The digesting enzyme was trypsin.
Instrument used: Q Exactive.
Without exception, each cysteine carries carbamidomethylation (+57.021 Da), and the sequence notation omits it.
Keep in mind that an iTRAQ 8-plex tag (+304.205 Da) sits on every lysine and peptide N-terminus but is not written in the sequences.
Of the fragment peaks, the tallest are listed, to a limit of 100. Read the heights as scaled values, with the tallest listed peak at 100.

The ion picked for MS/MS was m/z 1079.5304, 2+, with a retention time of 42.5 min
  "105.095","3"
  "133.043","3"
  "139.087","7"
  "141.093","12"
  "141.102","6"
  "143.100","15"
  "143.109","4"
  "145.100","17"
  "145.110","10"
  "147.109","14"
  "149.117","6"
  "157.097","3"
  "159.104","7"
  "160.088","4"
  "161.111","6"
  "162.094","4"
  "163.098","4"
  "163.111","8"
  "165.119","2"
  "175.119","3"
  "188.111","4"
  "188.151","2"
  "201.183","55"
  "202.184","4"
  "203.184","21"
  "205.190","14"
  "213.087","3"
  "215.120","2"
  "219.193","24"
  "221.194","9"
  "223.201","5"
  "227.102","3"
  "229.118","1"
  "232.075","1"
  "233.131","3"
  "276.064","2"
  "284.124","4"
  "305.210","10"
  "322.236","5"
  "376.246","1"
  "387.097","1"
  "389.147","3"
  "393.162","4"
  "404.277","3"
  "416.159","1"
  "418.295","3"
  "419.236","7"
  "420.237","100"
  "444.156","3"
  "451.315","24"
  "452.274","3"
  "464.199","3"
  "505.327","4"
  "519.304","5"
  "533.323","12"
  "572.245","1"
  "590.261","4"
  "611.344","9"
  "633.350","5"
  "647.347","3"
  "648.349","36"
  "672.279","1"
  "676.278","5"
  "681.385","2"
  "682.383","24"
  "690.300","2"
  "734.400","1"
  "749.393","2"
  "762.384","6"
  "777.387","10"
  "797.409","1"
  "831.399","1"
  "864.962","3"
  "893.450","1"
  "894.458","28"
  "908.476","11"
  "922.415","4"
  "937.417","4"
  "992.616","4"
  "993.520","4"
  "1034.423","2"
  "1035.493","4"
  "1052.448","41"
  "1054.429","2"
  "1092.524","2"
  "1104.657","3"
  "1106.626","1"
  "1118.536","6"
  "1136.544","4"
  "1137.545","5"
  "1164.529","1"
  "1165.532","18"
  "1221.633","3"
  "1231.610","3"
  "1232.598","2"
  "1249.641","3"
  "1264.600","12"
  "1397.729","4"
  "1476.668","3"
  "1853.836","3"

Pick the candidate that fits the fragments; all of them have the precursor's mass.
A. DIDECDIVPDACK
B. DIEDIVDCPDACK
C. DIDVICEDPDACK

Answer A: DIDECDIVPDACK. Matching b and y ions: 17 for A, 10 for B and 10 for C.

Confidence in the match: very strong
Peak annotations: [(133.04, "immonium C(cam)"), (213.09, "int. PD"), (229.12, "int. ID"), (232.08, "int. AC"), (276.06, "int. CD"), (284.12, "int. PDA"), (305.21, "intact tag"), (389.15, "int. CDI"), (420.24, "b1"), (451.32, "y1"), (505.33, "a2"), (533.32, "b2"), (611.34, "y2"), (648.35, "b3"), (682.38, "y3"), (749.39, "a4"), (777.39, "b4"), (797.41, "y4"), (894.46, "y5"), (937.42, "b5"), (993.52, "y6"), (1034.42, "b6-H2O"), (1052.45, "b6"), (1106.63, "y7"), (1165.53, "b7"), (1221.63, "y8"), (1264.60, "b8"), (1476.67, "b10")]